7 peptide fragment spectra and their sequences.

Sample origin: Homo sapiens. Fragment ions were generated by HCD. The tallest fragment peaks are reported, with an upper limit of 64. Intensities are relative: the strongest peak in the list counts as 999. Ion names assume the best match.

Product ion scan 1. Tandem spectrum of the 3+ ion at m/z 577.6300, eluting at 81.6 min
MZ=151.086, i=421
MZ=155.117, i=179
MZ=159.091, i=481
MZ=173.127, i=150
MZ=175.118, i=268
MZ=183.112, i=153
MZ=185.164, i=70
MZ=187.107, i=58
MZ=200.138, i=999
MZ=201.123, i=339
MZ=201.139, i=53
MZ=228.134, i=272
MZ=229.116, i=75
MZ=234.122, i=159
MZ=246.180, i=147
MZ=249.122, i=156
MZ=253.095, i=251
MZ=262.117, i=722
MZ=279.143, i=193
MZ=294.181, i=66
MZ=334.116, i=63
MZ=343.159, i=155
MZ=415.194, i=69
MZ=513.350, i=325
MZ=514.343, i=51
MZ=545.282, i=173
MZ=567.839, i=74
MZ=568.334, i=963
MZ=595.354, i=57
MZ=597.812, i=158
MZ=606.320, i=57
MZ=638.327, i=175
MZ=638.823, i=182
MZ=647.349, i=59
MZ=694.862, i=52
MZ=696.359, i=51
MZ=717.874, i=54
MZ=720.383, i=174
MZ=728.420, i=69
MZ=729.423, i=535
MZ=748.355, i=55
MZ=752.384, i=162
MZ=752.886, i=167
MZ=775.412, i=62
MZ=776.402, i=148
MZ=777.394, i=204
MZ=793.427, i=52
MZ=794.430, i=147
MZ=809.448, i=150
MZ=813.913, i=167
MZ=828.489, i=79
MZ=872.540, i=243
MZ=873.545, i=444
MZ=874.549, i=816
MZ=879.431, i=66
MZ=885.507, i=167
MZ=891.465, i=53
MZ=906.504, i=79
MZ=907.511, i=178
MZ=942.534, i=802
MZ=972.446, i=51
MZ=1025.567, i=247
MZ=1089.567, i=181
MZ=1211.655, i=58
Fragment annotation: 200.138: a2 | 942.534: y9 | 729.423: y6 | 159.091: Imm-W | 513.350: y4 | 228.134: b2 | 175.118: y1 | 1025.567: y10-CH4SO | 638.823: y11^2 iso1 | 1089.567: y10 | 638.327: y11^2 | 720.383: y13-CH4SO^2 | 545.282: y10^2 | 752.886: y13^2 iso1 | 885.507: y8 | 752.384: y13^2 | 343.159: b3 | 828.489: y7 | 415.194: int(DIW) | 1211.655: y11-CH4SO | 694.862: y12^2
What it could be:
#1 NIDIWM[Oxidation]GGVSEPLKR | fairly confident
Share of listed intensity explained: 42%; Organism: Homo sapiens; Neutral mass: 1729.868 Da

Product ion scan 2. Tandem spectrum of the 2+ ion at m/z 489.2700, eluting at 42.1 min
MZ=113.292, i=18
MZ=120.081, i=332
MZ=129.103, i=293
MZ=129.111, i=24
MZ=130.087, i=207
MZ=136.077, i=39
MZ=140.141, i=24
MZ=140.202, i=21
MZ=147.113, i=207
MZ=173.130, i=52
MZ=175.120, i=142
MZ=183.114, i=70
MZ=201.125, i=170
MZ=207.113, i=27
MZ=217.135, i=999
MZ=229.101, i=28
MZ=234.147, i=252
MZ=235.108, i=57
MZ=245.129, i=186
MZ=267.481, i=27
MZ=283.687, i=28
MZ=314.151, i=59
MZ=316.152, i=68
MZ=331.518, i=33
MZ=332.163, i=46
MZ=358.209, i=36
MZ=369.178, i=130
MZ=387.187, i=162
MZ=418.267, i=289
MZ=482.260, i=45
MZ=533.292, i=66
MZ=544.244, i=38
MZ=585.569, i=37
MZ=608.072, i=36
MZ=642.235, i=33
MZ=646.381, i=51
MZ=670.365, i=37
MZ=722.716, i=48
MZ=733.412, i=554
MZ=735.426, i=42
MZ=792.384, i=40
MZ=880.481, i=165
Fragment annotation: 217.135: a2 | 733.412: y7 | 120.081: Imm-F | 129.103: y1-H2O | 418.267: y4 | 147.113: y1 | 130.087: y1-NH3 | 245.129: b2 | 201.125: y2-NH3 | 880.481: y8 | 387.187: int(DSLA) | 316.152: int(SLD) | 533.292: y5 | 314.151: b3-H2O | 235.108: int(FS) | 646.381: y6 | 332.163: b3 | 358.209: y7-H2O^2 | 207.113: int(FS-CO)
What it could be:
#1 PFSLDSLAK | confident
Share of listed intensity explained: 76%; Organism: Homo sapiens; Neutral mass: 976.525 Da

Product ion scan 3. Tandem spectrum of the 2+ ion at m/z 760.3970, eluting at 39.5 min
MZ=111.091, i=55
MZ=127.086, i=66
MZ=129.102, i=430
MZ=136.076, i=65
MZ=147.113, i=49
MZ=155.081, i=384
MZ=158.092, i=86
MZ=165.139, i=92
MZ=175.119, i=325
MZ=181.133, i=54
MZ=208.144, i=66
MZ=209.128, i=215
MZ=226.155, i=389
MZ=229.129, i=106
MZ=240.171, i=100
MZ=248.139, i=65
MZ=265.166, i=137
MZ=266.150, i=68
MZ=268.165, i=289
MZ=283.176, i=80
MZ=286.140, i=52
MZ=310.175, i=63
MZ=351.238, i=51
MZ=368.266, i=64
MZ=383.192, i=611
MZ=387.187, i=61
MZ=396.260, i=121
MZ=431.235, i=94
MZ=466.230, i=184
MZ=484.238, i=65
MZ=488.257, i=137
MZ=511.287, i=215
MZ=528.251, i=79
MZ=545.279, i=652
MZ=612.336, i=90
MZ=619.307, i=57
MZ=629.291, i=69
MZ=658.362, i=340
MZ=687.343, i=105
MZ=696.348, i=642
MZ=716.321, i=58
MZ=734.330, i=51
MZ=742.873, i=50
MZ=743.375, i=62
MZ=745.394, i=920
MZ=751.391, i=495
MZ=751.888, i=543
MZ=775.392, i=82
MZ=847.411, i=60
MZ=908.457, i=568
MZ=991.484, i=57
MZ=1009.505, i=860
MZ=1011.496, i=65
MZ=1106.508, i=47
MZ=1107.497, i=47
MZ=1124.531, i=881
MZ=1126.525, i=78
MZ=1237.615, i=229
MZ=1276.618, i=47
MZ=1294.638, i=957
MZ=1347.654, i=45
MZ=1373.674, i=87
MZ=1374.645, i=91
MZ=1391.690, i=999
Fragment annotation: 1391.690: y15 | 1294.638: y14 | 745.394: y9 | 1124.531: y12 | 1009.505: y11 | 545.279: y7 | 696.348: y15^2 | 383.192: int(PGLD) | 908.457: y10 | 751.888: p-NH3^2 | 751.391: p-H2O^2 | 226.155: b2 | 155.081: int(PG) | 658.362: y8 | 175.119: y1 | 268.165: int(PGL) | 1237.615: y13 | 209.128: b2-NH3 | 511.287: b5 | 488.257: y6 | 265.166: b3-H2O | 396.260: b4 | 229.129: y2-NH3 | 687.343: y15-H2O^2 | 431.235: y5 | 612.336: b6 | 1373.674: y15-H2O | 158.092: y1-NH3 | 775.392: b7 | 283.176: b3 | 528.251: y7-NH3 | 266.150: b3-NH3 | 127.086: int(PG-CO) | 208.144: b2-H2O | 484.238: int(PGLDT) | 136.076: Imm-Y | 368.266: a4 | 387.187: int(GLDT) | 619.307: y13^2 | 286.140: int(GLD) | 1276.618: y14-H2O | 1107.497: y12-NH3
What it could be:
#1 KPGLDTYSLGGGGAAR | confident
Share of listed intensity explained: 87%; Organism: Homo sapiens; Neutral mass: 1518.779 Da

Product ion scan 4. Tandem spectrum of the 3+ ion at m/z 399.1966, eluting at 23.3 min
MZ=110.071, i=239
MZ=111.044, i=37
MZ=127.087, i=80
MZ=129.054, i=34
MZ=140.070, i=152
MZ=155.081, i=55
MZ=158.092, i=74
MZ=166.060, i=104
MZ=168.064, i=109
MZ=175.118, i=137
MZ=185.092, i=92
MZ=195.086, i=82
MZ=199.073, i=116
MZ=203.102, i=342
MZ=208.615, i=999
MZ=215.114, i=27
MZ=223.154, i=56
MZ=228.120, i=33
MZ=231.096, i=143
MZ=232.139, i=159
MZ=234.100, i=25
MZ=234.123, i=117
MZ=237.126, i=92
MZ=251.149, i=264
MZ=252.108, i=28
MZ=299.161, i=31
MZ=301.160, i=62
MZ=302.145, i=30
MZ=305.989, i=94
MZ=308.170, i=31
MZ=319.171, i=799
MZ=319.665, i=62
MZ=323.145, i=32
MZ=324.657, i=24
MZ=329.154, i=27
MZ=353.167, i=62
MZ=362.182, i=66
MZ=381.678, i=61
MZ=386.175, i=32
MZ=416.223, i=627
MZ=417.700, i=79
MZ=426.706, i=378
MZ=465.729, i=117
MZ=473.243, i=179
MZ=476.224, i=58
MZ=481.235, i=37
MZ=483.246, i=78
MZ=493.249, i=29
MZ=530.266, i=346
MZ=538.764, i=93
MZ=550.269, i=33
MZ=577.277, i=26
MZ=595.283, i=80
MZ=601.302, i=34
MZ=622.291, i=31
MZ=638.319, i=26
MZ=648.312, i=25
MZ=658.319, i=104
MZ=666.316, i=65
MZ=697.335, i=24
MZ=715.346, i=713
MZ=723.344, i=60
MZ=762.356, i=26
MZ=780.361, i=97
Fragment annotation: 208.615: y4^2 | 319.171: y3 | 715.346: y9 | 416.223: y4 | 426.706: y10^2 | 530.266: y6 | 203.102: a2 | 251.149: int(IH) | 110.071: Imm-H | 473.243: y5 | 232.139: y2 | 231.096: b2 | 175.118: y1 | 658.319: y8 | 780.361: b9 | 538.764: y12-H2O^2 | 185.092: int(PS) | 237.126: y5^2 | 195.086: int(HG) | 127.087: int(GP-CO) | 595.283: b6 | 417.700: y10-H2O^2 | 483.246: y11^2 | 158.092: y1-NH3 | 666.316: b7 | 301.160: y3-H2O | 353.167: b8-H2O^2 | 381.678: b9-H2O^2 | 723.344: b8 | 223.154: int(IH-CO) | 155.081: int(GP) | 481.235: b4 | 601.302: y7 | 228.120: y5-H2O^2 | 323.145: int(HGGA) | 308.170: int(IHG) | 302.145: y3-NH3 | 252.108: int(HGG) | 215.114: y2-NH3 | 762.356: b9-H2O | 638.319: a7 | 577.277: b6-H2O | 648.312: b7-H2O | 697.335: y9-H2O | 324.657: b7-H2O^2
What it could be:
#1 TEIHGGAGGPSGR | confident
Share of listed intensity explained: 85%; Organism: Homo sapiens; Neutral mass: 1194.568 Da

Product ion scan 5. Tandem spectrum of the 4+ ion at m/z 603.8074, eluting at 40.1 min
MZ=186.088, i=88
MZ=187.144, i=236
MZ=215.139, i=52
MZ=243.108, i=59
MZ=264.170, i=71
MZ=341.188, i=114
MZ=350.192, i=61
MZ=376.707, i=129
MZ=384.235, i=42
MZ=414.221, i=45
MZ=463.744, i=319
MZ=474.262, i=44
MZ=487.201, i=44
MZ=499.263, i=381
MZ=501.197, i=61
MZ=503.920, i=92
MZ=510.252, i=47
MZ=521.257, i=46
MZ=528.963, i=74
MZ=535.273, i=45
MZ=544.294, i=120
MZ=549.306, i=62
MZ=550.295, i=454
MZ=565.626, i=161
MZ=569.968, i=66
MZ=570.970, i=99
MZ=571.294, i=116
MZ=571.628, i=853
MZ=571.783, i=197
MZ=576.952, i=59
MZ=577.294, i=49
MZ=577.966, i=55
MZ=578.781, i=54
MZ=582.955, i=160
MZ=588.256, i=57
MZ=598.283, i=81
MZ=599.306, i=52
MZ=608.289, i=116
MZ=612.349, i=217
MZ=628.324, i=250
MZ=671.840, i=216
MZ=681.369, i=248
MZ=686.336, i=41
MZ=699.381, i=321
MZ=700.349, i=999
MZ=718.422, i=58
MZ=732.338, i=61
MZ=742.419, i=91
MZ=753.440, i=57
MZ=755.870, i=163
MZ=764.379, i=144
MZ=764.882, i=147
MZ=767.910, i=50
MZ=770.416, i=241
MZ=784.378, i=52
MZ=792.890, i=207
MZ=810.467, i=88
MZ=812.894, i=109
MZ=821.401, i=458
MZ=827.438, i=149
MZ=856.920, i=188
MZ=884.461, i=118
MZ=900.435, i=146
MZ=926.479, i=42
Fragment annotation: 499.263: b4 | 699.381: b6 | 681.369: b6-H2O | 770.416: b7 | 612.349: b5 | 755.870: y14-H2O^2 | 827.438: b8 | 764.882: y14^2 | 376.707: b7-H2O^2 | 884.461: b9 | 341.188: b6-H2O^2 | 812.894: y16-H2O^2 | 742.419: a7 | 186.088: int(AGG) | 350.192: b6^2 | 243.108: int(GGQ) | 578.781: b12^2 | 599.306: p-H2O^4 | 784.378: y15-H2O^2 | 510.252: y14^3 | 535.273: b11^2 | 414.221: b8^2 | 384.235: b3
What it could be:
#1 RVQDLSAGGQGSLTDSGPERRPE | fairly confident
Share of listed intensity explained: 31%; Organism: Homo sapiens; Neutral mass: 2411.200 Da

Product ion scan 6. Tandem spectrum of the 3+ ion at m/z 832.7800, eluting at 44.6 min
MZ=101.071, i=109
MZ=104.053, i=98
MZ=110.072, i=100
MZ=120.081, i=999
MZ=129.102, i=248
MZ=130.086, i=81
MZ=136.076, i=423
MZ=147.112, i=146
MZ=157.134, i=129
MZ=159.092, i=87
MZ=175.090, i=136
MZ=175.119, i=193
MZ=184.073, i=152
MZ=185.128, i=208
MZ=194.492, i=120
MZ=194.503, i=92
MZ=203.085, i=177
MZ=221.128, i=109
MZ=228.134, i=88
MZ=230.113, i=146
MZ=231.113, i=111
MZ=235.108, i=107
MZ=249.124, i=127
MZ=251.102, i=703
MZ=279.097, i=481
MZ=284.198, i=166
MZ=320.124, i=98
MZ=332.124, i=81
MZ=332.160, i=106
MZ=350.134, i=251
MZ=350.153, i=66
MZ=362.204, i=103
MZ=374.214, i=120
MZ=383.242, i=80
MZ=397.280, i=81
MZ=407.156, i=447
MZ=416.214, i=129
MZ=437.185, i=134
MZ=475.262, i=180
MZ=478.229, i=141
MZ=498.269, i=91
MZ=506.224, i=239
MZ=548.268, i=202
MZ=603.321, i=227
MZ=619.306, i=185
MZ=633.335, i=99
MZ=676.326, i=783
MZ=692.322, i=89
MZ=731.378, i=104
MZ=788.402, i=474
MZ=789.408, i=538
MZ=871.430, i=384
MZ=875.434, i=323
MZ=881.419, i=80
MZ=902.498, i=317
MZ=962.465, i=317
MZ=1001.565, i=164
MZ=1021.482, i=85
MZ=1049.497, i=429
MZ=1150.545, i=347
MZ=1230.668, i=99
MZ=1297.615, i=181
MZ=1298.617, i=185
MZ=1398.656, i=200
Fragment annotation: 120.081: Imm-F | 676.326: y7 | 789.408: y8 | 902.498: y9 | 129.102: y1-H2O | 548.268: y5 | 619.306: y6 | 203.085: b2 | 284.198: int(LLG) | 1001.565: y10 | 147.112: y1 | 175.090: a2 | 437.185: b4 | 101.071: Imm-Q | 332.160: int(FSP) | 362.204: y3 | 1230.668: y12 | 104.053: Imm-M | 1021.482: b10-H2O | 130.086: y1-NH3 | 881.419: b8 | 350.153: b3
What it could be:
#1 MAFSPFSIASLLTQVLLGAGENTK selected as M+1 | fairly confident
Share of listed intensity explained: 37%; Organism: Homo sapiens; Neutral mass: 2495.318 Da (M+1 peak)

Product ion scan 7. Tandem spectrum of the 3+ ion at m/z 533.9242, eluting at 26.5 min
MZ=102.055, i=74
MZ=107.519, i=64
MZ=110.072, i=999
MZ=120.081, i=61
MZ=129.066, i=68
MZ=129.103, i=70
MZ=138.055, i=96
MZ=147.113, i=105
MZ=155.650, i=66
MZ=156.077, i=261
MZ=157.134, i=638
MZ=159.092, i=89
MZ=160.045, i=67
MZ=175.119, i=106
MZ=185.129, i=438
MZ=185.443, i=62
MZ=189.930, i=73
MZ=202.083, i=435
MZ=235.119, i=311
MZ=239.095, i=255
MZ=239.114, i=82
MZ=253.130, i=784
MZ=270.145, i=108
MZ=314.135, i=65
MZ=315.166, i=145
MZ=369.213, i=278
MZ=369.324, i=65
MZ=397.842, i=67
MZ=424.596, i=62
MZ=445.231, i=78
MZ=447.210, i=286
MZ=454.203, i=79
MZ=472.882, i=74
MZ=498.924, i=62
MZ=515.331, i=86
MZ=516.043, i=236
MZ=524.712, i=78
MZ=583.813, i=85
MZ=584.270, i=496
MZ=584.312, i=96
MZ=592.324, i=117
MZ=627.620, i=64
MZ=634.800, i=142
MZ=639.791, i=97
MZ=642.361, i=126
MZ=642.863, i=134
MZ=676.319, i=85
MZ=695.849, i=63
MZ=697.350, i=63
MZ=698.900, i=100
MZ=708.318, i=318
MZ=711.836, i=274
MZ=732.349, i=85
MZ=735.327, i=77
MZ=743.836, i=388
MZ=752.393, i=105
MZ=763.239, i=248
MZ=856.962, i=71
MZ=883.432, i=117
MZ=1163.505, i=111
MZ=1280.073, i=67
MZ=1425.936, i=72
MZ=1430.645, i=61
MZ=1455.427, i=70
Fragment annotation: 110.072: Imm-H | 253.130: y2 | 157.134: a2 | 584.270: y5 | 185.129: b2 | 743.836: y12^2 | 708.318: y11^2 | 235.119: y2-H2O | 447.210: y4 | 711.836: y12-CH4SO^2 | 156.077: y1 | 634.800: y10^2 | 883.432: y7 | 159.092: Imm-W | 676.319: y11-CH4SO^2 | 445.231: int(LHGH) | 735.327: y12-NH3^2 | 102.055: Imm-E | 697.350: y6
What it could be:
#1 LAM[Oxidation]EQQWLHGHPH | confident
Share of listed intensity explained: 55%; Organism: Homo sapiens; Neutral mass: 1598.751 Da